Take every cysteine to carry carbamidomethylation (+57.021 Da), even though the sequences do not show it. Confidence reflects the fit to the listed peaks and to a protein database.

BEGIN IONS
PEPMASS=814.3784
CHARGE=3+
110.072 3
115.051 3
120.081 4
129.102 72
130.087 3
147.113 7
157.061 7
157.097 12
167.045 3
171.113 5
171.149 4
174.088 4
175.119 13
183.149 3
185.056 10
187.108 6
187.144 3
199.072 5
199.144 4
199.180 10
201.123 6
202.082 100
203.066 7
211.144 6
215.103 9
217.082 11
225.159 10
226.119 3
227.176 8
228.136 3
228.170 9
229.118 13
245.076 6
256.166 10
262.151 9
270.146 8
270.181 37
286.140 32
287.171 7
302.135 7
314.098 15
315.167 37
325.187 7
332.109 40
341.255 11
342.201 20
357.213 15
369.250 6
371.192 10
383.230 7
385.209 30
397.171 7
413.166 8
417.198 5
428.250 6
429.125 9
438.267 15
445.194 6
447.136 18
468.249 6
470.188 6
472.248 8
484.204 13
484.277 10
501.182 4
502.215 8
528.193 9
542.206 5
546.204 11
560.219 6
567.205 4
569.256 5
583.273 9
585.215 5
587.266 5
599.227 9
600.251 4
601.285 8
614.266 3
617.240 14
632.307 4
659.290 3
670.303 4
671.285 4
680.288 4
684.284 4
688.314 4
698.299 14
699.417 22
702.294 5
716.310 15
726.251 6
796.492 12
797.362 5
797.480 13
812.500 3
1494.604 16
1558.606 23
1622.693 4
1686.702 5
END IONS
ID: SNIILDVKPW[+3.9949]DDETDM[+15.9949]AAMEK - 0.20; SNIILDVKPW[+3.9949]DDETDMAAM[+15.9949]EK - 0.15; other - 0.65
The fragments leave the site open.
Observed mass: 2440.113 Da
Annotated peaks (best match):
ion	m/z
y(1)-H2O	129.102
y(1)-NH3	130.087
y(1)	147.113
a(2)	174.088
b(2)-NH3	185.056
b(2)	202.082
a(3)	287.171
b(3)	315.167
b(4)	428.250
y(6)-CH4SO	632.307
y(13)-CH4SO	1494.604
y(13)	1558.606
y(14)-CH4SO	1622.693
y(14)	1686.702

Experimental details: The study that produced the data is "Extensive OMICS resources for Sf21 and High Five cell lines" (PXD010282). Species in the dataset: Spodoptera frugiperda and Trichoplusia ni. The sample: strain: Sf21; material: cells; extract: tryptic peptides, high pH reversed-phase prefractionated; method: MaxQuant Andromeda peak list, HCD FTMS. Proteins were cut into peptides with trypsin. Fragments with a clear isotope pattern were recalculated as singly charged ions.